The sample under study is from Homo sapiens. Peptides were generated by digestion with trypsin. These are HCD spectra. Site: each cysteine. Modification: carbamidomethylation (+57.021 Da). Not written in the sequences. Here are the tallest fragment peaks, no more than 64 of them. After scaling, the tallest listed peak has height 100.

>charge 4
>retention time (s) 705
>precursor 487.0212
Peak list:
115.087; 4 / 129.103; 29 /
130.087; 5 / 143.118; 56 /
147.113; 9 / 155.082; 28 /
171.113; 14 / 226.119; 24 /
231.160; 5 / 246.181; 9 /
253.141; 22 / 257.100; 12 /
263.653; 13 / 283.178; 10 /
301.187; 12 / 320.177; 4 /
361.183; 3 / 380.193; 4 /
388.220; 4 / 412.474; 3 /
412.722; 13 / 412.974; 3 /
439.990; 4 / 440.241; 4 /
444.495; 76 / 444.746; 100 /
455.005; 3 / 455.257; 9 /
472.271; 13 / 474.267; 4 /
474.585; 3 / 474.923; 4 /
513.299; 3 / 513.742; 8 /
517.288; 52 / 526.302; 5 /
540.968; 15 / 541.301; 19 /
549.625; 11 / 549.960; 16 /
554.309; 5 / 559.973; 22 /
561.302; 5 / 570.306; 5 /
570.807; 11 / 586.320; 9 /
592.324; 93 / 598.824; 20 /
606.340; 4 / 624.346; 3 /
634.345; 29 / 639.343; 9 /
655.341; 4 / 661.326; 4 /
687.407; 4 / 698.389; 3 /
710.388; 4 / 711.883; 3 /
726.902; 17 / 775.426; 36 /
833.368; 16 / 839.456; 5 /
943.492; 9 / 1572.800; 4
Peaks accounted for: 129.103 y_1-18, 130.087 y_1-17, 143.118 a_2, 147.113 y_1, 155.082 PG internal, 171.113 b_2, 226.119 PGA internal, 283.178 PGK internal, 380.193 PGAPG internal, 444.495 y_19^4, 444.746 y_19^4 M+1, 517.288 y_16^3, 540.968 y_17^3, 541.301 y_17^3 M+1, 554.309 PKGDR internal, 559.973 y_18^3, 561.302 y_11-18^2, 570.306 y_11^2, 592.324 y_19^3, 598.824 y_12^2, 634.345 y_13^2, 661.326 y_6, 698.389 y_14^2, 726.902 y_15^2, 775.426 y_16^2, 839.456 y_18^2, 943.492 y_9
ID: GLPGAPGKAGPVGPKGDRGEK
Est. probability: 0.99
Runners-up: none
Chemical formula: C84H141N27O26
Monoisotopic mass: 1944.0541 Da
Share of listed intensity explained: 72%
Bonds covered: 12 of 20
Protein match: Ficolin-1 (FCN1, O00602)
Organism: Homo sapiens